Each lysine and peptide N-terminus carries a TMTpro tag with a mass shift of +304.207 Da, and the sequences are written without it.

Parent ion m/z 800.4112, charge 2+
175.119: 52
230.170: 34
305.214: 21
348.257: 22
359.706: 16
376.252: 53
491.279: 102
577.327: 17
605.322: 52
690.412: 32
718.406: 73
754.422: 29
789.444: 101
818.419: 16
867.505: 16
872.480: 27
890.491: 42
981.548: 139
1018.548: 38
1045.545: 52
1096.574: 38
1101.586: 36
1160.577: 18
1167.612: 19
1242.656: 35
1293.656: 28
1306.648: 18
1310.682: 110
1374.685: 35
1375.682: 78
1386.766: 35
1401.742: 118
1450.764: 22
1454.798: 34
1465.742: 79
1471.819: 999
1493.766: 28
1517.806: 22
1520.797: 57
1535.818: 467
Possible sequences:
* ADNLATQM[Oxidation]LM[Oxidation]R - 99%
Modified residues: oxidation on M8 and oxidation on M10 | Precursor error: -0.2 ppm | Backbone bonds with an ion: 8 of 10 | From protein: Sarcalumenin (Srl, Q7TQ48) | Protein's organism: Mus musculus
Peak identities:
| m/z | ion |
|---|---|
| 491.279 | b2 |
| 789.444 | b5 |
| 718.406 | b4 |
| 376.252 | b1 |
| 605.322 | b3 |
| 1045.545 | y9-CH4SO |
| 175.119 | y1 |
| 890.491 | b6 |
| 1018.548 | b7 |
| 1101.586 | b8-CH4SO |
| 690.412 | a4 |
| 872.480 | b6-H2O |
| 348.257 | a1 |
| 305.214 | intact tag |
| 1160.577 | y10-CH4SO |
| 577.327 | a3 |
| 818.419 | y7-CH4SO |

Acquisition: Organism: Mus musculus. Recorded for this sample: strain: C57BL/6J; genotype: wild type; mixed in run: ages 6, 15, 24 and 30 months. Protein digestion was performed with trypsin. MS/MS acquired on Orbitrap Fusion Lumos.